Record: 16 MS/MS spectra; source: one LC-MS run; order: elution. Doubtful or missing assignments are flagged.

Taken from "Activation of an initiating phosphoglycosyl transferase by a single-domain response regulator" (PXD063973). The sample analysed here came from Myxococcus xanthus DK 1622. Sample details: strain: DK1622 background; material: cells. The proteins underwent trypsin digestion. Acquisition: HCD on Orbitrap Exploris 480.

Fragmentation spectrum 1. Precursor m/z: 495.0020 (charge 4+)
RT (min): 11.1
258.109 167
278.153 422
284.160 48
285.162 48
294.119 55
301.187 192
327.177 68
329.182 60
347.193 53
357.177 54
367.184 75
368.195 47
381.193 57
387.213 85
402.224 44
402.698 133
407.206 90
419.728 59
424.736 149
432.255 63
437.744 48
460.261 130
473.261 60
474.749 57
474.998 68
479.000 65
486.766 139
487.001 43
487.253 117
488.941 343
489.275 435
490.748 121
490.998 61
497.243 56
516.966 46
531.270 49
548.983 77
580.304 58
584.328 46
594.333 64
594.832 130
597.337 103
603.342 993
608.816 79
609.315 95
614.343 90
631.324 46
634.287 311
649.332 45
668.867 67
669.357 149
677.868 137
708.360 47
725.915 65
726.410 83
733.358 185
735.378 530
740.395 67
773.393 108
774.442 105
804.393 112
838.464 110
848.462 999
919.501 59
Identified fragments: 432.255 [y4] | 285.162 [y5^2 +H] | 838.464 [y8 +PAT] | 419.728 [y8^2] | 580.304 [y11^2 +PSH] | 608.816 [y12^2 +G] | 387.213 [b3 +RMV] | 614.343 [b5 +IN] | 381.193 [b6^2 +M(+15.99)] | 327.177 [y6-NH3^2] | 479.000 [precursor-CH4SO^4] | 490.748 [precursor-NH3^4] | 490.998 [precursor-NH3^4+i] | 609.315 [y12^2+i]
Candidates, best first:
- RMVINM(+15.99)GPSHPATHGTVR - probable
Molecular formula: C82H137N29O24S2
Matched intensity: 12%
Probable second peptide in the scan: DAAVM(+15.99)DAPGK (2+), giving 258.109 [b3] | 301.187 [y3] | 357.177 [b4] | 487.253 [y5] | 634.287 [y6] | 733.358 [y7] | 804.393 [y8]

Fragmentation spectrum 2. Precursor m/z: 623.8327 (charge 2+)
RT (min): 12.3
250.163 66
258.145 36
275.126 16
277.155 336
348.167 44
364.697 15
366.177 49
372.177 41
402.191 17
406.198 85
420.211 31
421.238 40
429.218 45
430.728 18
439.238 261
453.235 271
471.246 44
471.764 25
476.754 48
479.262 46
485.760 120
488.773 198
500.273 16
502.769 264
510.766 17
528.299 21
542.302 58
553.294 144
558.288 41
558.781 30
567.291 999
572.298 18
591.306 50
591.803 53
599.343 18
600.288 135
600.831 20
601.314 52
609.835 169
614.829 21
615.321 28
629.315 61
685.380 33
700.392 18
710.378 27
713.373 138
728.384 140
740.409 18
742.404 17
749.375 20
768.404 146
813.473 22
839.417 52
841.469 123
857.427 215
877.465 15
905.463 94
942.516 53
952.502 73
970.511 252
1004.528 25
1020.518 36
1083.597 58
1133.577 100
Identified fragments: no assignments
Candidates, best first: not identified

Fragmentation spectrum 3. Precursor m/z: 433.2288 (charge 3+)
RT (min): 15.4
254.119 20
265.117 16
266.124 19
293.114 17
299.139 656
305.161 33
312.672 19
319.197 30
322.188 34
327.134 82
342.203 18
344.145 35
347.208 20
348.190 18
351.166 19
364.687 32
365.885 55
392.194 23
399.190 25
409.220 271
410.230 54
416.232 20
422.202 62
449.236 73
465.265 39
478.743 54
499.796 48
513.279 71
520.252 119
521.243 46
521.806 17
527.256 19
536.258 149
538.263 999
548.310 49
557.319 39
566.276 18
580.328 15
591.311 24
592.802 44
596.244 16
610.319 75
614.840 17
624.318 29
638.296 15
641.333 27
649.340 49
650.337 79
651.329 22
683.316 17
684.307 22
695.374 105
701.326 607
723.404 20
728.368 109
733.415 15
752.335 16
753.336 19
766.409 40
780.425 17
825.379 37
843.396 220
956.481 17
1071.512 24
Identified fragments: no assignments
Candidates, best first: no reliable match

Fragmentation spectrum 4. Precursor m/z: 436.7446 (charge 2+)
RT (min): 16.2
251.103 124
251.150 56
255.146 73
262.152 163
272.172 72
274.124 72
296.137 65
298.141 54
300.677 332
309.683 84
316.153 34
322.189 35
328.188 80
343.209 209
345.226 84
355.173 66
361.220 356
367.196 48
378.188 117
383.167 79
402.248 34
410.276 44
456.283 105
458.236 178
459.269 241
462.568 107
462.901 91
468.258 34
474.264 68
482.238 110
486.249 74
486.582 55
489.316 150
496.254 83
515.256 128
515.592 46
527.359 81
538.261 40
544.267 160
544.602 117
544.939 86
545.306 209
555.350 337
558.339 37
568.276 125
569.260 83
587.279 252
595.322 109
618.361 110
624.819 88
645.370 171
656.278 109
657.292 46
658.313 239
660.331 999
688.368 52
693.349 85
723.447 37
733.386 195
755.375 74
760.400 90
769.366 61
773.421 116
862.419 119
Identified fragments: 345.226 [y3 +LGR] | 474.264 [y4 +E] | 545.306 [y5 +A] | 660.331 [y6 +D] | 773.421 [y7 +I] | 328.188 [b3 +VID]
Candidates, best first:
- VIDAELGR - probable
Molecular formula: C37H65N11O13
Matched intensity: 20%
Probable second peptide in the scan: LSSAHLC(+57.02)LEDEKVSR (4+), giving 262.152 [y2] | 361.220 [y3] | 489.316 [y4] | 496.254 [b5] | 618.361 [y5] | 733.386 [y6] | 769.366 [b7]

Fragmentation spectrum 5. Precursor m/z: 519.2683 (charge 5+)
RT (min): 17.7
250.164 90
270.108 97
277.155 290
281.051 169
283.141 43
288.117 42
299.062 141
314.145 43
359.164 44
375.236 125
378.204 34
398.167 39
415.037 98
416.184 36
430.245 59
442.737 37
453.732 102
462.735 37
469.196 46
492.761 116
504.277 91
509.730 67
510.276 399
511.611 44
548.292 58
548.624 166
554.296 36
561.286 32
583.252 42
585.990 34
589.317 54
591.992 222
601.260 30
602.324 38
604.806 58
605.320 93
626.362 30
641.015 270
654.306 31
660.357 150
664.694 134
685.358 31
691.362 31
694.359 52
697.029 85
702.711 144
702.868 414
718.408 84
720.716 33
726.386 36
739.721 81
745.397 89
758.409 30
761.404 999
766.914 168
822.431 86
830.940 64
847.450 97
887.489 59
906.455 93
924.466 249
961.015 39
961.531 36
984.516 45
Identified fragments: 375.236 [y3 +TVR] | 504.277 [y4 +E] | 605.320 [y5 +T] | 718.408 [y6 +L] | 847.450 [y7 +E] | 984.516 [y8 +H] | 492.761 [y8^2] | 561.286 [y9^2 +H] | 604.806 [y10^2 +S] | 702.868 [y12^2 +PV] | 766.914 [y13^2 +K] | 511.611 [y13^3] | 830.940 [y14^2 +Q] | 554.296 [y14^3] | 887.489 [y15^2 +I] | 591.992 [y15^3] | 961.015 [y16^2 +F] | 641.015 [y16^3] | 664.694 [y17^3 +A] | 702.711 [y18^3 +N] | 726.386 [y19^3 +A] | 745.397 [y20^3 +G] | 288.117 [b3 +GTE] | 416.184 [b5 +AG] | 601.260 [b7 +AN] | 697.029 [b20^3] | 694.359 [y12-NH3^2] | 758.409 [y13-NH3^2] | 822.431 [y14-NH3^2] | 270.108 [b3-H2O] | 398.167 [b5-H2O] | 469.196 [b6-H2O] | 583.252 [b7-H2O] | 314.145 [AGAN internal]
Candidates, best first:
- GTEAGANAFIQKPVSHHELTETVR - confident
Molecular formula: C112H178N34O37
Matched intensity: 45%
Probable second peptide in the scan: IYTAEELAK (2+), giving 277.155 [b2] | 378.204 [b3] | 589.317 [y5] | 660.357 [y6] | 761.404 [y7] | 924.466 [y8]

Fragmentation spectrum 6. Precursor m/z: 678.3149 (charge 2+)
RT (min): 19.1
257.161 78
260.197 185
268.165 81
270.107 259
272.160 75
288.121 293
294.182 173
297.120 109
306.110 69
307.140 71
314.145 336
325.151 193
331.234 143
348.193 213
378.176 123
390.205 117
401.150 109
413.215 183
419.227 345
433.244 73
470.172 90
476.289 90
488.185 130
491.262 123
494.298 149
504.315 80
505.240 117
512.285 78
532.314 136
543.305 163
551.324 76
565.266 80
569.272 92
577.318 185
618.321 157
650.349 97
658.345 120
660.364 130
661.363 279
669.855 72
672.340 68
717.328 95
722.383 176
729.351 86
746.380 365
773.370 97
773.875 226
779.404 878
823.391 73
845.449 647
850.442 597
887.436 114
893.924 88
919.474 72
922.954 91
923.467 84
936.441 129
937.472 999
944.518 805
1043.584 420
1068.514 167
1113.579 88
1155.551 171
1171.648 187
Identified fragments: 294.182 [y2 +FK] | 551.324 [y5 +SGI] | 722.383 [y7 +GN] | 779.404 [y8 +G] | 390.205 [y8^2] | 850.442 [y9 +A] | 937.472 [y10 +S] | 1068.514 [y11 +M] | 1155.551 [y12 +S] | 288.121 [b3 +EAS] | 569.272 [y12-H2O^2] | 270.107 [b3-H2O] | 401.150 [b4-H2O] | 488.185 [b5-H2O] | 306.110 [SMS internal]
Candidates, best first:
- EASMSAGGNSGIFK - confident
Molecular formula: C56H90N16O21S
Matched intensity: 35%
Probable second peptide in the scan: GQQVVVQLDTNR (2+), giving 314.145 [b3] | 413.215 [b4] | 505.240 [y4] | 512.285 [b5] | 618.321 [y5] | 746.380 [y6] | 845.449 [y7] | 944.518 [y8] | 1043.584 [y9] | 1171.648 [y10]

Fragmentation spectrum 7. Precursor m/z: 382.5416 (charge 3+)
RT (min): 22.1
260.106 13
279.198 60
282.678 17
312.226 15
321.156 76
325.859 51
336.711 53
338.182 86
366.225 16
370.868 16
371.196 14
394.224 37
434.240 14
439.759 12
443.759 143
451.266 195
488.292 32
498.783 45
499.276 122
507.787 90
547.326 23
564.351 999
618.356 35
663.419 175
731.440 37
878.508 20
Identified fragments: 279.198 [y4^2] | 336.711 [y5^2 +D] | 394.224 [y6^2 +D] | 443.759 [y7^2 +V] | 507.787 [y8^2 +Q] | 260.106 [b2 +MQ] | 498.783 [y8-H2O^2] | 499.276 [y8-NH3^2]
Candidates, best first:
- MQVDDLLRR - probable
Molecular formula: C47H84N16O15S
Matched intensity: 24%

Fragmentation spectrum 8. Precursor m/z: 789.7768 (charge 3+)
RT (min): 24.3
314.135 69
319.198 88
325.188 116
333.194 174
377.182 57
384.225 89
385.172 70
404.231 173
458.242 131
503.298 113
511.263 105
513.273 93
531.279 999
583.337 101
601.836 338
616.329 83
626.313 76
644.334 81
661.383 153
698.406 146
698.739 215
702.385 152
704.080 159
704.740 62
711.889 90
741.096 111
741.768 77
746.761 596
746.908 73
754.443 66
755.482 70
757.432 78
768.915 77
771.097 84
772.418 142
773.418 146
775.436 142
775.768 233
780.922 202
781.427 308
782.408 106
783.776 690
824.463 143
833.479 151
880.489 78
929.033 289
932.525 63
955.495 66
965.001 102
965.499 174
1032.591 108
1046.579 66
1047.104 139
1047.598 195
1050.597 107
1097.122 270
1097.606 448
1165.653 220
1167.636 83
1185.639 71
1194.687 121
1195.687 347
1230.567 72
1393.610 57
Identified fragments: 702.385 [y6] | 1165.653 [y11] | 583.337 [y11^2] | 661.383 [y12^2 +R] | 775.436 [y14^2 +VE] | 929.033 [y17^2 +PLP] | 704.080 [y19^3 +PR] | 746.761 [y20^3 +Q] | 511.263 [b4] | 1046.579 [b9] | 601.836 [b10^2 +R] | 833.479 [b15^2] | 932.525 [b17^2 +PT] | 1032.591 [b19^2 +SL] | 1097.122 [b20^2 +E] | 1050.597 [y10-H2O] | 1047.104 [y19-NH3^2] | 1185.639 [b10-NH3] | 824.463 [b15-H2O^2] | 783.776 [precursor-H2O^3] | 1047.598 [y19-NH3^2+i]
Candidates, best first:
- EQPRPLPVERPGPLVPTSLER - probable
Molecular formula: C105H175N31O31
Matched intensity: 41%

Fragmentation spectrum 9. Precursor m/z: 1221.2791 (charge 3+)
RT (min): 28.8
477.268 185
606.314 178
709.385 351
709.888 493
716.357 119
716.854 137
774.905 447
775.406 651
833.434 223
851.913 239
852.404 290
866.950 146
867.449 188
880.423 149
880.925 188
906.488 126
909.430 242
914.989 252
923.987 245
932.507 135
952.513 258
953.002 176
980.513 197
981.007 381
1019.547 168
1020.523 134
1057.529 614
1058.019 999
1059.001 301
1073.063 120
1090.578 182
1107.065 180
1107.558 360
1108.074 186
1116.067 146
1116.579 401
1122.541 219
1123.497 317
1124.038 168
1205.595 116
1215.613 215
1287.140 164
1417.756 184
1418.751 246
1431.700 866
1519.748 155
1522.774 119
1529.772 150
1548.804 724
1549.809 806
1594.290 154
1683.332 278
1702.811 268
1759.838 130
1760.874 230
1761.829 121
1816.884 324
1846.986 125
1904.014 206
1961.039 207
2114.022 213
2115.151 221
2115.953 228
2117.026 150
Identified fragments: 477.268 [y5] | 606.314 [y6 +E] | 833.434 [y8 +QV] | 932.507 [y9 +V] | 1019.547 [y10 +S] | 1090.578 [y11 +A] | 1205.595 [y12 +D] | 1431.700 [y14 +PE] | 716.357 [y14^2] | 1702.811 [y17 +PSS] | 851.913 [y17^2] | 1759.838 [y18 +G] | 880.423 [y18^2] | 1816.884 [y19 +G] | 2114.022 [y22 +PSL] | 1057.529 [y22^2] | 906.488 [b8] | 1417.756 [b13] | 709.385 [b13^2] | 1548.804 [b14 +M] | 774.905 [b14^2] | 866.950 [b16^2 +PS] | 980.513 [b19^2 +LGG] | 1116.067 [b22^2 +PSS] | 914.989 [b17-NH3^2] | 1020.523 [b20-NH3^2] | 1107.065 [b22-H2O^2] | 1107.558 [b22-NH3^2] | 1519.748 [b30-H2O^2] | 1215.613 [precursor-NH3^3] | 709.888 [b13^2+i] | 716.854 [y14^2+i] | 775.406 [b14^2+i] | 867.449 [b16^2+i] | 880.925 [y18^2+i] | 981.007 [b19^2+i] | 1418.751 [b13+i] | 1549.809 [b14+i]
Candidates, best first:
- ALLPSHMRPTELAMPSLGGPSSPEDASVQVESTAAK - probable
Molecular formula: C156H257N43O54S2
Matched intensity: 63%

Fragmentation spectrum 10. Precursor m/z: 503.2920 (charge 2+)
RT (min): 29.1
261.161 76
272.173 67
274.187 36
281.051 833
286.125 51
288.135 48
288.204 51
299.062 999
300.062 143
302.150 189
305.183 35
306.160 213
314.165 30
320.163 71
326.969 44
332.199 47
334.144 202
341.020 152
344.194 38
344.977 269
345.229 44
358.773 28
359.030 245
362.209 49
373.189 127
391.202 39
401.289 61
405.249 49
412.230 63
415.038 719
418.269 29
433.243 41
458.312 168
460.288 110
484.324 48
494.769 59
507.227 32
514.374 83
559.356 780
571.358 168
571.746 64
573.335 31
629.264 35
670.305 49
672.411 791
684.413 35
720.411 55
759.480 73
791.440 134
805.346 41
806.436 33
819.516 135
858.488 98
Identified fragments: 274.187 [y2 +VR] | 345.229 [y3 +A] | 458.312 [y4 +L] | 559.356 [y5 +T] | 819.516 [y7 +FI] | 334.144 [b3 +ADF] | 494.769 [precursor-NH3^2]
Candidates, best first:
- ADFITLAVR - probable
Molecular formula: C46H76N12O13
Matched intensity: 18%

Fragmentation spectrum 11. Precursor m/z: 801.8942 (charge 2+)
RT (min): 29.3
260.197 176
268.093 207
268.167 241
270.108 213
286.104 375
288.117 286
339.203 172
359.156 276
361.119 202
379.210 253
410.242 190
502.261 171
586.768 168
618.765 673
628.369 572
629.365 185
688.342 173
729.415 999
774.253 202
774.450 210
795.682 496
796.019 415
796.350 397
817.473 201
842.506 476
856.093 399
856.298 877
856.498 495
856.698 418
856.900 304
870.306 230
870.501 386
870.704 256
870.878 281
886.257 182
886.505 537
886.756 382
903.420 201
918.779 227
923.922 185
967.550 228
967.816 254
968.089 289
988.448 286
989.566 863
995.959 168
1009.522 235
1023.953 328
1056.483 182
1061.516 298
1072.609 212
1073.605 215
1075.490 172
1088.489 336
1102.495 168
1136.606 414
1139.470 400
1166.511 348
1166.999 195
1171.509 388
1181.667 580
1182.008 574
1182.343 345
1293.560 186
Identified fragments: 260.197 [y2 +IK] | 628.369 [y6] | 729.415 [y7 +T] | 842.506 [y8 +I] | 989.566 [y9 +F] | 1136.606 [y10 +M(+15.99)] | 1072.609 [y10-CH4SO] | 286.104 [b3-H2O] | 1073.605 [y10-CH4SO+i]
Candidates, best first:
- DTSYM(+15.99)FITGPDVIK - probable
Molecular formula: C72H111N15O24S
Matched intensity: 21%

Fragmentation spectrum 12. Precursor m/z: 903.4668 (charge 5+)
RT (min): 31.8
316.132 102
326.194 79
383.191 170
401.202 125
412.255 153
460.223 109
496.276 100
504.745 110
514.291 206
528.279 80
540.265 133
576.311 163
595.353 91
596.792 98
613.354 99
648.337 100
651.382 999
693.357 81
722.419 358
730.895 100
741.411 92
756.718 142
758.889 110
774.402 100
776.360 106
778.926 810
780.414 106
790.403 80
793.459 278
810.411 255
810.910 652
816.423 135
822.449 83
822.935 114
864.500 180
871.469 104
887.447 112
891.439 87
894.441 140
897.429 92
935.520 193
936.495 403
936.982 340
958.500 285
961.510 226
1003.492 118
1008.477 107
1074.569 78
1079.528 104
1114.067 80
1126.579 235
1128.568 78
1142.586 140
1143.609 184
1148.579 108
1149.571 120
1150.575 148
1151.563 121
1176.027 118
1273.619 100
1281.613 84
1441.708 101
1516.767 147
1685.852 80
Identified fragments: no assignments
Candidates, best first: none found

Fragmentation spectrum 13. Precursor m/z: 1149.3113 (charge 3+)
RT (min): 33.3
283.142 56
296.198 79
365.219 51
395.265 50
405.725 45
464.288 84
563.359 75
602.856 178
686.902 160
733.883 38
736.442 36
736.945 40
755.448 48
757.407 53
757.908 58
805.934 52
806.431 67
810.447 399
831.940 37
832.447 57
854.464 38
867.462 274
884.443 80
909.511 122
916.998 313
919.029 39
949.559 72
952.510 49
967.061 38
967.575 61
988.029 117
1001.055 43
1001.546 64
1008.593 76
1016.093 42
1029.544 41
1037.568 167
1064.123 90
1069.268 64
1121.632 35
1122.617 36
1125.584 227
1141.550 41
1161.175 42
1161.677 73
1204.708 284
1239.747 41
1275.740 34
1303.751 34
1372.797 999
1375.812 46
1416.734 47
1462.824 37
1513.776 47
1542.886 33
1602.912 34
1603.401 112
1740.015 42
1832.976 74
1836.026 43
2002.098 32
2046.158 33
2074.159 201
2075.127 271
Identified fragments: 810.447 [y8] | 405.725 [y8^2] | 909.511 [y9 +V] | 1008.593 [y10 +V] | 1204.708 [y12 +PV] | 602.856 [y12^2] | 1275.740 [y13 +A] | 1372.797 [y14 +P] | 686.902 [y14^2] | 736.442 [y15^2 +V] | 1542.886 [y16 +A] | 967.061 [y20^2] | 1064.123 [y22^2 +PP] | 1161.175 [y24^2 +PP] | 1602.912 [y32^2] | 1125.584 [b10] | 1416.734 [b13 +PPP] | 1513.776 [b14 +P] | 757.407 [b14^2] | 805.934 [b15^2 +P] | 854.464 [b16^2 +P] | 952.510 [b18^2 +PV] | 988.029 [b19^2 +A] | 2074.159 [b20 +V] | 1037.568 [b20^2] | 1121.632 [b22^2 +PA] | 283.142 [QPG internal] | 296.198 [PVV internal] | 365.219 [PPVA internal] | 395.265 [PVVV internal] | 464.288 [PPVAV internal] | 563.359 [PAPVVV internal] | 736.945 [y15^2+i] | 757.908 [b14^2+i] | 806.431 [b15^2+i] | 1161.677 [y24^2+i] | 1603.401 [y32^2+i]
Candidates, best first:
- LQPGQSMVQRPPPPPPPVAVPAPVVVPPEVAAAR - probable
Molecular formula: C158H257N43O41S
Matched intensity: 68%

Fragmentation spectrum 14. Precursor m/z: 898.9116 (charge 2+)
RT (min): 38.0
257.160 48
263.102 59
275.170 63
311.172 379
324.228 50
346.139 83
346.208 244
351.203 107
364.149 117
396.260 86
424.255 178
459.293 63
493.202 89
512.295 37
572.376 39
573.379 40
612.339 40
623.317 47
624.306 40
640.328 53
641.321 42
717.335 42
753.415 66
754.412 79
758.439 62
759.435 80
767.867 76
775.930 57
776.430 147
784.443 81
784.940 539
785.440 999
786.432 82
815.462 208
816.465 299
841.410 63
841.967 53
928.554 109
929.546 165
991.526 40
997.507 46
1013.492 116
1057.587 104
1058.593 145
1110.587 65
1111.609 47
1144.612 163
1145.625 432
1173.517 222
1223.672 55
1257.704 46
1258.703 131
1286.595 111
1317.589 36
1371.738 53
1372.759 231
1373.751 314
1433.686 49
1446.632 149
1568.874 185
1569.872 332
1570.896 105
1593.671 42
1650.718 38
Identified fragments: no assignments
Candidates, best first: not identified
Several fragments fit a peptide of similar m/z: IIPVNLSELGGELIAQK (2+), giving 275.170 [y2] | 324.228 [b3] | 346.208 [y3] | 459.293 [y4] | 572.376 [y5] | 758.439 [y7] | 815.462 [y8] | 1057.587 [y10] | 1257.704 [y12]

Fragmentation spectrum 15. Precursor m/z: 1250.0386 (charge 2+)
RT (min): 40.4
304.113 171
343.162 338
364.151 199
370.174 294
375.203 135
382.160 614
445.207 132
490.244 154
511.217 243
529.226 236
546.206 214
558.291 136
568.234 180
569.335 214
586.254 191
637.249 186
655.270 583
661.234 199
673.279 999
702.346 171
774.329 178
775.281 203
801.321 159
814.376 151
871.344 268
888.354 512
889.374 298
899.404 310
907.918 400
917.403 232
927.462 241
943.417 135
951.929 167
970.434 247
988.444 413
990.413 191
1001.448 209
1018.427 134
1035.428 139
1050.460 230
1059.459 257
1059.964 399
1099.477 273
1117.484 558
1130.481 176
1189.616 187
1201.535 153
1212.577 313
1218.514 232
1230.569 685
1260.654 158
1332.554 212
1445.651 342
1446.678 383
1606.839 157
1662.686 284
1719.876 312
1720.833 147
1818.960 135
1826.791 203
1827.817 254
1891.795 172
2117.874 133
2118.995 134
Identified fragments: 382.160 [y3 +FSE] | 1826.791 [y16] | 304.113 [b3 +TDS] | 529.226 [b6 +PGA] | 586.254 [b7 +G] | 673.279 [b8 +S] | 917.403 [b10 +PF] | 988.444 [b11 +A] | 1117.484 [b12 +E] | 1230.569 [b13 +I] | 1662.686 [b17] | 2117.874 [b21] | 364.151 [y3-H2O] | 511.217 [b6-H2O] | 568.234 [b7-H2O] | 655.270 [b8-H2O] | 899.404 [b10-H2O] | 970.434 [b11-H2O] | 1099.477 [b12-H2O] | 1212.577 [b13-H2O] | 343.162 [IDN internal] | 370.174 [PGAGS internal] | 375.203 [NLF internal] | 445.207 [PFAE internal] | 558.291 [PFAEI internal]
Candidates, best first:
- TDSPGAGSPFAEISDDDIDNLFSE - probable
Molecular formula: C106H155N25O45
Matched intensity: 49%
Probable second peptide in the scan: VLDGAILVLC(+57.02)SVAGVQSQSITVDR (2+), giving 569.335 [b6] | 1189.616 [y11] | 1260.654 [y12] | 1719.876 [y16]

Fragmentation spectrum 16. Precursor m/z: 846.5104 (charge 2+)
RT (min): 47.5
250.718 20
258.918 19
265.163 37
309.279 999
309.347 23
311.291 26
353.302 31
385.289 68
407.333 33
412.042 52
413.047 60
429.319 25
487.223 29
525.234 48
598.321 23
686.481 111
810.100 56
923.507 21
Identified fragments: no assignments
Candidates, best first: no reliable match